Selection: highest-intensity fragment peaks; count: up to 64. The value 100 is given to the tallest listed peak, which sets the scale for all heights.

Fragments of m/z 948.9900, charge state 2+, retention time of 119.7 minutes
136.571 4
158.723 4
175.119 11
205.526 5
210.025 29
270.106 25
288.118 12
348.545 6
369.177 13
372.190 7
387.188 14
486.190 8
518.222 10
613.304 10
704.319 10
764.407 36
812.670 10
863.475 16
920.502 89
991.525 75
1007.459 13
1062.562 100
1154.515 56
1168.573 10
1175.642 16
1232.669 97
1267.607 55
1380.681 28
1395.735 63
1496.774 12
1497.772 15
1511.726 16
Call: ANNTTYGLAAGVFSGNLAR (confidence 0.90)
Modified residues: none; Precursor error: +8.7 ppm; Share of listed intensity explained: 61%; Cleavages seen: 10 of 18; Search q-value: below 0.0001; Protein match: Aldehyde dehydrogenase domain-containing protein (alh-12, Q7Z1Q3); Residues the ladder does not order: A1-T4, F13-A18
Annotated peaks:
136.571 4 ?
158.723 4 ?
175.119 11 y1
205.526 5 ?
210.025 29 ?
270.106 25 ?
288.118 12 ?
348.545 6 ?
369.177 13 ?
372.190 7 SGNL internal
387.188 14 ?
486.190 8 ?
518.222 10 ?
613.304 10 ?
704.319 10 ?
764.407 36 y7
812.670 10 ?
863.475 16 y8
920.502 89 y9
991.525 75 y10
1007.459 13 ?
1062.562 100 y11
1154.515 56 ?
1168.573 10 ?
1175.642 16 y12
1232.669 97 y13
1267.607 55 ?
1380.681 28 ?
1395.735 63 y14
1496.774 12 y15
1497.772 15 y15 M+1
1511.726 16 ?

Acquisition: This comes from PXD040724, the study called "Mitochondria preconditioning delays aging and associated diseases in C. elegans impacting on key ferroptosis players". Sampled organism(s): Caenorhabditis elegans. Sample details: material: whole worms; extract: tryptic digest of worm lysate. For digestion, trypsin was used. Instrument | Q Exactive.